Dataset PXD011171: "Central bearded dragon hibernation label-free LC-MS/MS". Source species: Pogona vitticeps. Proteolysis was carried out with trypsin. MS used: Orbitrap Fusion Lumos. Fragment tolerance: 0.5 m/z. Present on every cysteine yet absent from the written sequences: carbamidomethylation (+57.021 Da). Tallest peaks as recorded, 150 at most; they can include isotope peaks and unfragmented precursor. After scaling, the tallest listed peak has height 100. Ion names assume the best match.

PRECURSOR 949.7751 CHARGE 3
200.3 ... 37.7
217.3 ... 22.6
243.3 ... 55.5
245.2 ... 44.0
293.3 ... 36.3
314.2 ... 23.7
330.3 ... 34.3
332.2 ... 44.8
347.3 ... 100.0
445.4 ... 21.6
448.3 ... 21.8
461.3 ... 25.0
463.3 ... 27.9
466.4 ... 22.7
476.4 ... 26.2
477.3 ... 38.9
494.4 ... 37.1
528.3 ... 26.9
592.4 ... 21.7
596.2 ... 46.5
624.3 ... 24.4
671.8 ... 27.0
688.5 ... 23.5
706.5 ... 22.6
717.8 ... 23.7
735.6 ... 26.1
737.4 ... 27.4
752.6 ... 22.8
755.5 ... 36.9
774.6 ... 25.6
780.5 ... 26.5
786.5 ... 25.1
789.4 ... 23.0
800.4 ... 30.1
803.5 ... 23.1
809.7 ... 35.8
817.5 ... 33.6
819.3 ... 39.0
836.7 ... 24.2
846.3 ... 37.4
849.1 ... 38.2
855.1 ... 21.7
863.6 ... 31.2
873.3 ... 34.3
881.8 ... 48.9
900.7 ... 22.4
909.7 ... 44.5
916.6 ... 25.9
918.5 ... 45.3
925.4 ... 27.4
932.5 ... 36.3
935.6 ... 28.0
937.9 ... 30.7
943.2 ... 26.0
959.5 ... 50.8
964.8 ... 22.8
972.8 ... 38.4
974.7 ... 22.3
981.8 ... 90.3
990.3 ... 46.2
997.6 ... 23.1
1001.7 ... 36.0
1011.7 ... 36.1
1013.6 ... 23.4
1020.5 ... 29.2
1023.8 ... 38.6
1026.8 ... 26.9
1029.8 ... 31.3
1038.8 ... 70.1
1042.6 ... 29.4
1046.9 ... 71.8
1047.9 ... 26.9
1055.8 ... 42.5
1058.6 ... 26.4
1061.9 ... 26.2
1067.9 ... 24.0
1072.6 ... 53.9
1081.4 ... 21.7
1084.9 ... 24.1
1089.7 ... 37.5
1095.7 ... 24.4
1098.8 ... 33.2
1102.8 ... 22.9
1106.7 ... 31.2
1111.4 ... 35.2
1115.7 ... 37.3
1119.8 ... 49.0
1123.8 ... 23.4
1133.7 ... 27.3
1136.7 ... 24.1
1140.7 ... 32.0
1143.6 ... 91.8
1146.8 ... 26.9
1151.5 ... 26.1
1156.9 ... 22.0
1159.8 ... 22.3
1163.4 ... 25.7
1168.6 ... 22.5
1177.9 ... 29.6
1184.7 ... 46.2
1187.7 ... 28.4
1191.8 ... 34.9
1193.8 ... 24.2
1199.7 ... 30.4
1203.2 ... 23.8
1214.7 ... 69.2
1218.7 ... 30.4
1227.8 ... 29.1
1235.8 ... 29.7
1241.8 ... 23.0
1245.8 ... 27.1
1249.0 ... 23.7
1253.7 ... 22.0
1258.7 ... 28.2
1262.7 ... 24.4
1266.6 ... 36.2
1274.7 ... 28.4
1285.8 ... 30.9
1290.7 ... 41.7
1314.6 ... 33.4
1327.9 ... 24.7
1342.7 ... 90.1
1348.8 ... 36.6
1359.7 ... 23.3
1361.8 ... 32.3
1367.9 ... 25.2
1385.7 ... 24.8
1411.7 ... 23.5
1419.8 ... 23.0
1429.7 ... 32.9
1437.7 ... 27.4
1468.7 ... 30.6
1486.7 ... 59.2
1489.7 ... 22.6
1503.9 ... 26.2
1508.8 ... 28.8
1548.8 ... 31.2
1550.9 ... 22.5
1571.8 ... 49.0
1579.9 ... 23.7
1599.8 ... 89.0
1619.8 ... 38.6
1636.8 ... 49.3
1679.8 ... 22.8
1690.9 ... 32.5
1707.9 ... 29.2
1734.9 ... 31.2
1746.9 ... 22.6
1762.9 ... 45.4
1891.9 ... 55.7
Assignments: 463.3 is y4 | 592.4 is y5 +E | 755.5 is y6 +Y | 925.4 is y8 +GL | 1140.7 is y10 +QS | 1679.8 is y15 | 1177.9 is y21++ | 200.3 is b2 +QA | 347.3 is b3 +F | 494.4 is b4 +F | 706.5 is b6 +PD | 1168.6 is b10 | 1636.8 is b14 | 819.3 is b14++ | 1707.9 is b15 +A | 918.5 is b16++ +Q | 990.3 is b18++ +SG | 1046.9 is b19++ +L | 1151.5 is b10-NH3 | 774.6 is b13-H2O++ | 1227.8 is b22-H2O++
Best candidate: QAFFPDEGEFQRLAAQSGLYESDEL - 90%
Bonds covered: 13 of 24
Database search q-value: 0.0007
Species: Pogona vitticeps
Order taken from the database: Q1-A2, P5-D6, E7-F10, Q11-A14, S22-L25